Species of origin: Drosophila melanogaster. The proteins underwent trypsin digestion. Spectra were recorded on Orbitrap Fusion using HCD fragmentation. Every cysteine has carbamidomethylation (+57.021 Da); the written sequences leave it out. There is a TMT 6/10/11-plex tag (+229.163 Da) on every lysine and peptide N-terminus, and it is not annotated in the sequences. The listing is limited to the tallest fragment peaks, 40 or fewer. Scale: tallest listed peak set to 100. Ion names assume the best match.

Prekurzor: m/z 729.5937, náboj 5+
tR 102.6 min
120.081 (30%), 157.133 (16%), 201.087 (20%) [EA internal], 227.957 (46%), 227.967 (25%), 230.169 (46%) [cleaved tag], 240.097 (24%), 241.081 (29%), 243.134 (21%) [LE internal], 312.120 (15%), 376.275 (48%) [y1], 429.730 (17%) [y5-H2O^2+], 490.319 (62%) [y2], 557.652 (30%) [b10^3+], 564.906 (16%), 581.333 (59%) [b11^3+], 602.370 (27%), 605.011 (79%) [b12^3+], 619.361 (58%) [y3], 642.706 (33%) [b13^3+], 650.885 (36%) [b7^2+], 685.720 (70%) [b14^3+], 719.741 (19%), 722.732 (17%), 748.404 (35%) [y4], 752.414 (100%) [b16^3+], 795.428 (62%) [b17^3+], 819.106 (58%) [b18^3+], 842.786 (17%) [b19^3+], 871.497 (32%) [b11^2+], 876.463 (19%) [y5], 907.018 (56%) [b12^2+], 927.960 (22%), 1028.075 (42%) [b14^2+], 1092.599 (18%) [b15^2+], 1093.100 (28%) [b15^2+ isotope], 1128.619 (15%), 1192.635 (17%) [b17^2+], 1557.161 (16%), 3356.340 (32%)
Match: RLEAEKDELQAALEEAEAALEQEENK - 0.99
Modified residues: only the fixed ones
Formula: C147[13C]12H262N37[15N]3O56
Monoisotopic mass: 3642.9197 Da
Bond coverage: 16 of 25
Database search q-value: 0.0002
Precursor neutral mass: 3642.932 Da